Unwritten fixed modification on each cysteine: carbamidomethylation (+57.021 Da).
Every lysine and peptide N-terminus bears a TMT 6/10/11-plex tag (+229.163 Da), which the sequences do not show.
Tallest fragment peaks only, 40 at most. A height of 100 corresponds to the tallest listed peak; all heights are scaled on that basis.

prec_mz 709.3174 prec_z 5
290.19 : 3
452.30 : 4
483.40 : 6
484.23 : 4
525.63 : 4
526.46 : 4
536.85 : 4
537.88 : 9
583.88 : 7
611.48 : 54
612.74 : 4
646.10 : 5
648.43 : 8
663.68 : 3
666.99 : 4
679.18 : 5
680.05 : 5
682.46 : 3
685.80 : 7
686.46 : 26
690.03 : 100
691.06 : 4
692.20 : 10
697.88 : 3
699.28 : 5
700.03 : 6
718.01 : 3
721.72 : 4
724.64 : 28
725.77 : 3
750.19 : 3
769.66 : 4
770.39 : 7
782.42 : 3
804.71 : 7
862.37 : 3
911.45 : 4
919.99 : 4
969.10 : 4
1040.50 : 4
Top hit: FGIHVYQFPECDS[Phospho]DEDEDFKQQDR
Match probability: 90%
Monoisotopic mass: 3541.5539 Da; Error: -0.9 ppm; Matched intensity: 52%; Bonds covered: 5 of 23; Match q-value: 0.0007; Neutral mass: 3541.551 Da; Order taken from the database: F1-Q7, P9-E10, C11-F19, K20-Q22, D23-R24
Explained peaks: 690.03 is prec-H3PO4^5; 611.48 is b8++; 724.64 is b10++; 537.88 is b7++; 452.30 is y5++; 290.19 is y2

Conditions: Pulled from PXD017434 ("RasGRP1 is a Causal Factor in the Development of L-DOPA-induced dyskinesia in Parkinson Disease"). Species of origin: Mus musculus. Sample details: material: striatum; treatment: L-DOPA; extract: phosphopeptide enrichment (Fe-NTA). Peptides were produced with trypsin as the protease. Instrument and fragmentation method: Orbitrap Fusion, CID. Fragments were measured at unit resolution, so match them within 0.5 m/z.